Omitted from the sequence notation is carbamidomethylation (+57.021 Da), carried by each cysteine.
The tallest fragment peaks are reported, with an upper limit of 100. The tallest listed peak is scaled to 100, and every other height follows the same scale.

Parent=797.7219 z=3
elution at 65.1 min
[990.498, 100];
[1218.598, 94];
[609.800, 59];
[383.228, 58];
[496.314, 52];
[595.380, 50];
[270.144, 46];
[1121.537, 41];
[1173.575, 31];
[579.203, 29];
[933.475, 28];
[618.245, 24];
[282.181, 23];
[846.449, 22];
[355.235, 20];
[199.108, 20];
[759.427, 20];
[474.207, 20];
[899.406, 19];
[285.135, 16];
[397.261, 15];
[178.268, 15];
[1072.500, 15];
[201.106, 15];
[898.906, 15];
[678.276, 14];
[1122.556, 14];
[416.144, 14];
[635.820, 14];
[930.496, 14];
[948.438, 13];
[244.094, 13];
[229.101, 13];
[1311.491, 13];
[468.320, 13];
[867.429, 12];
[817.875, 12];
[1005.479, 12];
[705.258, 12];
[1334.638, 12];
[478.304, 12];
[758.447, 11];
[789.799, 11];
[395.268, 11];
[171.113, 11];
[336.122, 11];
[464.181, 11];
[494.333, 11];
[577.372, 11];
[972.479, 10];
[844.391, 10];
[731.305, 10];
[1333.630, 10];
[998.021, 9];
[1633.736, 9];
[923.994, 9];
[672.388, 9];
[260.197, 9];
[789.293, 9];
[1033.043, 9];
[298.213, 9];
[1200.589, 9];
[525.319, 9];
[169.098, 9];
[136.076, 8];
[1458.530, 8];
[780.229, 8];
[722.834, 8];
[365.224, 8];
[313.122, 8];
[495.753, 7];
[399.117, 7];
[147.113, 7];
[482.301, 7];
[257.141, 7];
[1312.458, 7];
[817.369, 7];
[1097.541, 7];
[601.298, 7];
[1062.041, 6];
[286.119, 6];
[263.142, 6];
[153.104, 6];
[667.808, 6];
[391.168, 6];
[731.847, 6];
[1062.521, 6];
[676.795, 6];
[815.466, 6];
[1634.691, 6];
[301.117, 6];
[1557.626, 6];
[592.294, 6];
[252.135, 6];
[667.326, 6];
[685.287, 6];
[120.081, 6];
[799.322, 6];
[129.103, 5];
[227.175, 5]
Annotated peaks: imm. F (120.08); y1-H2O (129.10); imm. Y (136.08); y1 (147.11); internal-PA (169.10); a2 (171.11); b2 (199.11); internal-PM-CO (201.11); internal-LI (227.18); internal-PM (229.10); internal-DQ (244.09); b3-H2O (252.14); y2 (260.20); internal-VY (263.14); b3 (270.14); internal-PAL (282.18); internal-ALI (298.21); internal-GDQ (301.12); internal-YGD (336.12); a4 (355.24); b4-H2O (365.22); b4 (383.23); internal-PALI (395.27); y3 (397.26); internal-GDQD (416.14); internal-YGDQ (464.18); a5 (468.32); b5-H2O (478.30); internal-PALIV (494.33); y9²⁺ (495.75); b5 (496.31); y4 (525.32); b6-H2O (577.37); b6 (595.38); y11-NH3²⁺ (601.30); y11²⁺ (609.80); y12²⁺ (667.33); y5 (672.39); y13-NH3²⁺ (722.83); b7 (758.45); y6 (759.43); b8 (815.47); y15²⁺ (817.37); y15²⁺+i (817.88); y7 (846.45); y16²⁺ (898.91); y16²⁺+i (899.41); b9 (930.50); y8 (933.48); y17²⁺ (948.44); y9-H2O (972.48); y9 (990.50); y10 (1121.54); b11 (1173.58); y11-H2O (1200.59); y11 (1218.60); y12 (1333.63); y12+i (1334.64); y15 (1633.74)
Call: TPALIVYGDQDPMGSSSFQHLK
ID confidence: very strong
Other candidates: none
Elemental formula: C106H163N27O34S | Theoretical neutral mass: 2390.1576 Da | Precursor mass error: -5.8 ppm | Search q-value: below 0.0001 | Species: Mus musculus | Neutral mass: 2390.144 Da

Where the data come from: Species sampled: Mus musculus. Sample details: material: liver; time: adult; extract: 80S ribosome (monosome) proteins. Protein cleavage by trypsin. For these measurements the instrument was Orbitrap Fusion Lumos and fragmentation was done by HCD.